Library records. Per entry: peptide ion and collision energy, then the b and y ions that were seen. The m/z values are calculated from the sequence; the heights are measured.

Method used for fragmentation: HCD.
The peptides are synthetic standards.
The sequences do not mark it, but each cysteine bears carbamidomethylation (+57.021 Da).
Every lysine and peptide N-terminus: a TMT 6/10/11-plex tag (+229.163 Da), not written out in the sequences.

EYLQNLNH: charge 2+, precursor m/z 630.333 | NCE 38
156.077 (1.00) <y(1)>
270.120 (0.37) <y(2)>
359.213 (0.29) <b(1)>
383.204 (0.05) <y(3)>
522.276 (0.56) <b(2)>
635.360 (0.60) <b(3)>
763.419 (0.61) <b(4)>
877.462 (0.81) <b(5)>
990.546 (0.22) <b(6)>
1104.589 (0.19) <b(7)>

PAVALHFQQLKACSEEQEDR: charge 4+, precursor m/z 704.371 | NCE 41
175.119 (0.37) <y(1)>
290.146 (0.16) <y(2)>
398.260 (0.21) <b(2)>
409.758 (0.27) <b(6)^2+>
419.188 (0.02) <y(3)>
483.292 (0.07) <b(7)^2+>
497.328 (0.39) <b(3)>
547.247 (0.08) <y(4)>
547.321 (0.06) <b(8)^2+>
564.684 (0.03) <b(11)^3+>
568.366 (1.00) <b(4)>
611.351 (0.06) <b(9)^2+>
667.893 (0.02) <b(10)^2+>
676.290 (0.07) <y(5)>
681.450 (0.98) <b(5)>
740.849 (0.09) <y(10)^2+>
797.391 (0.09) <y(11)^2+>
805.332 (0.02) <y(6)>
818.509 (0.06) <b(6)>
861.420 (0.07) <y(12)^2+>
892.364 (0.04) <y(7)>
925.449 (0.12) <y(13)^2+>
998.983 (0.14) <y(14)^2+>
1052.395 (0.05) <y(8)>
1067.513 (0.04) <y(15)^2+>
1123.432 (0.09) <y(9)>

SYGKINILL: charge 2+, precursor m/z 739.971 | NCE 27
245.186 (0.01) <y(2)>
317.202 (0.06) <b(1)>
447.776 (0.04) <b(4)^2+>
480.266 (0.03) <b(2)>
504.318 (0.09) <b(5)^2+>
561.340 (0.27) <b(6)^2+>
617.882 (0.82) <b(7)^2+>
674.424 (1.00) <b(8)^2+>
999.676 (0.02) <y(7)>
1162.740 (0.02) <y(8)>

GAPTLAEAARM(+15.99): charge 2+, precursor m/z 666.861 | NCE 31
358.229 (0.80) <b(2)>
464.229 (0.40) <y(4)>
584.338 (1.00) <b(10)^2+>
669.413 (0.20) <b(5)>
740.450 (0.20) <b(6)>
869.493 (0.40) <b(7)>
975.493 (0.20) <y(9)>

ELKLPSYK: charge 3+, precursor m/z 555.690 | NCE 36
359.213 (0.25) <b(1)>
362.216 (0.06) <y(4)^2+>
376.276 (0.17) <y(1)>
415.281 (0.53) <b(3)^2+>
471.823 (0.58) <b(4)^2+>
520.349 (0.04) <b(5)^2+>
539.339 (0.16) <y(2)>
563.865 (0.14) <b(6)^2+>
597.387 (0.11) <y(6)^2+>
626.371 (0.15) <y(3)>
645.397 (0.07) <b(7)^2+>
653.929 (0.23) <y(7)^2+>
723.424 (1.00) <y(4)>
829.555 (0.09) <b(3)>
836.508 (0.18) <y(5)>
942.639 (0.07) <b(4)>
1039.692 (0.01) <b(5)>
1126.724 (0.01) <b(6)>